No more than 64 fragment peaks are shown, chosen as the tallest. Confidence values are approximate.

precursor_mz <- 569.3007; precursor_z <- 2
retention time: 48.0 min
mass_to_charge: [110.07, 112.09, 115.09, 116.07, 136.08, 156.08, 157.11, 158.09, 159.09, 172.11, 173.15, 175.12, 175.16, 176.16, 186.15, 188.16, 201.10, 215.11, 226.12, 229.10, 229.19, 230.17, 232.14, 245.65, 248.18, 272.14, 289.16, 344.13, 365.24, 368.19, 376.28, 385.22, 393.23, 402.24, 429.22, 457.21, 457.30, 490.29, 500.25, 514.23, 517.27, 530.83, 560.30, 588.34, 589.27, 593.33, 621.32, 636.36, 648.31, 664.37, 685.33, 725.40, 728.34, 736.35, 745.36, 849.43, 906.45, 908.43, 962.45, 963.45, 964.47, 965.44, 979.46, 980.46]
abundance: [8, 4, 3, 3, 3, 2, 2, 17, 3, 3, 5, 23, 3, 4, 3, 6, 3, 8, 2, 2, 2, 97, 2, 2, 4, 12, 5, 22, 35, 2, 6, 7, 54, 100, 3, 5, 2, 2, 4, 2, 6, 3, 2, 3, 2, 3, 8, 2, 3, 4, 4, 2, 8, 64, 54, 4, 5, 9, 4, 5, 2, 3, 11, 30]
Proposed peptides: {"[TMT6plex]-YPMDLGGR": 0.99}
Molecular formula: C47[13C]4H81N12[15N]O14S; Mass error: +1.5 ppm; Intensity explained: 79%; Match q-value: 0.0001; Order taken from the database: none
Assigned peaks: Imm-R-NH3 at 112.09 | Imm-Y at 136.08 | y1-H2O at 157.11 | y1-NH3 at 158.09 | y1 at 175.12 | internal-PM-CO at 201.10 | y2-NH3 at 215.11 | internal-PM at 229.10 | tag ion at 230.17 | y2 at 232.14 | y3-NH3 at 272.14 | y3 at 289.16 | internal-PMD at 344.13 | a1 at 365.24 | y4-NH3 at 385.22 | b1 at 393.23 | y4 at 402.24 | internal-PMDL at 457.21 | b2 at 490.29 | y5-NH3 at 500.25 | internal-PMDLG at 514.23 | y5 at 517.27 | a3 at 593.33 | b3 at 621.32 | y6 at 648.31 | y7-NH3 at 728.34 | b4 at 736.35 | y7 at 745.36 | b5 at 849.43 | b6 at 906.45

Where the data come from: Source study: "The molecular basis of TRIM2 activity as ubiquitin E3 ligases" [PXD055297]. Organisms in this study: Homo sapiens and Mus musculus. Sample details: method: TMT isobaric labelling, high pH reversed-phase fractionation, nanoLC-MS/MS DDA; fraction: fraction 11. Proteins were proteolysed with trypsin. The spectra were recorded with HCD fragmentation.